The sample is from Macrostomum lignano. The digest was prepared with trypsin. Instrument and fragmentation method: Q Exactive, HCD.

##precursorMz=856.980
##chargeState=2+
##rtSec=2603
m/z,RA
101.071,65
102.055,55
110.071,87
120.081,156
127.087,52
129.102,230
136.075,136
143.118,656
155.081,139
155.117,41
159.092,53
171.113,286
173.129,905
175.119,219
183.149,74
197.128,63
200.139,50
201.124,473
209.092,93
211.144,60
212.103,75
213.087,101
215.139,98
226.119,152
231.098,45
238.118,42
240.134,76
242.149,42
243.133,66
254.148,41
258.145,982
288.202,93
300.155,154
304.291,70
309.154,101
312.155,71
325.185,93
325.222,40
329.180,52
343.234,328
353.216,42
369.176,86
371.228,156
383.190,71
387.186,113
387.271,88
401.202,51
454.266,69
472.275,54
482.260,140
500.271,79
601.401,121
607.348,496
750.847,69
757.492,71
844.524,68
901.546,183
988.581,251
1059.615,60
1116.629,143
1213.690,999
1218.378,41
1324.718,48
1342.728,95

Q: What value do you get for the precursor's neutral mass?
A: That works out to 1711.945 Da: (m/z − 1.00728) × 2.

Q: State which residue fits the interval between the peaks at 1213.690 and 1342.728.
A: Measured gap 129.038 versus residue mass 129.043: a match to glutamate (E).

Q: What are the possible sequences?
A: TVGIEPGASGSGVTLVLR [0.99]

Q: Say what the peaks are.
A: 175.119 is y1 | 288.202 is y2 | 387.271 is y3 | 601.401 is y5 | 757.492 is y7 | 844.524 is y8 | 901.546 is y9 | 988.581 is y10 | 1059.615 is y11 | 1116.629 is y12 | 1213.690 is y13 | 607.348 is y13^2+ | 1342.728 is y14 | 201.124 is b2 | 258.145 is b3 | 371.228 is b4 | 500.271 is b5 | 1324.718 is y14-H2O | 240.134 is b3-H2O | 353.216 is b4-H2O | 482.260 is b5-H2O | 173.129 is a2 | 343.234 is a4 | 472.275 is a5 | 127.087 is PG-CO internal | 143.118 is GI-CO internal | 155.081 is PG internal | 171.113 is GI internal | 197.128 is TL-H2O internal | 215.139 is TL internal | 226.119 is PGA internal | 243.133 is IE internal | 300.155 is GIE internal | 102.055 is immonium E

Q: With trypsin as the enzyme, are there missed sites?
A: Missed sites: 0.